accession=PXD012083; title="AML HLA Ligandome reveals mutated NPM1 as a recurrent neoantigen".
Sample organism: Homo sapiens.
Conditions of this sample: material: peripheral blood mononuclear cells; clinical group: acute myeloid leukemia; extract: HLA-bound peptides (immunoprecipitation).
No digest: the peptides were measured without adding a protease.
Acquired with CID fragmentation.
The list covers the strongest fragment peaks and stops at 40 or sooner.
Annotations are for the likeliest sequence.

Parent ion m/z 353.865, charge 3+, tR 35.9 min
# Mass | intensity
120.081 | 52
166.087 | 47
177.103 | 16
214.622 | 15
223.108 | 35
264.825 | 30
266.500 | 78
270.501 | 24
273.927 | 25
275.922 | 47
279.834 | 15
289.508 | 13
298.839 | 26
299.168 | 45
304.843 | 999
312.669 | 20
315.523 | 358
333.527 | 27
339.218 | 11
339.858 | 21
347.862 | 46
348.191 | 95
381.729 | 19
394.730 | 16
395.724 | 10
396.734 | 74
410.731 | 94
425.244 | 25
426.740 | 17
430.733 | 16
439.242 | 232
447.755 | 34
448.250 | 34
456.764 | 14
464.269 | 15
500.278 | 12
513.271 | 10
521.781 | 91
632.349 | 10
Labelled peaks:
y1	166.087
y2	223.108
y6	632.349
y7++	394.730
y8+++	315.523
b3++	214.622
b8++	447.755
y8-NH3++	464.269
b5-NH3++	312.669
b7-NH3++	410.731
b8-NH3++	439.242
precursor-H2O+++	347.862
precursor-NH3+++	348.191
Imm-F	120.081
Assignment: DRRGRPVGF
Match confidence: very high
Molecular formula: C45H74N18O12
Calculated mass: 1058.5734 Da
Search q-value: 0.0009
Source protein: Heterogeneous nuclear ribonucleoprotein K (HNRNPK, P61978)
Position in protein: 245-253
Neutral mass: 1058.573 Da
Residues whose order the peaks leave open: G4-V7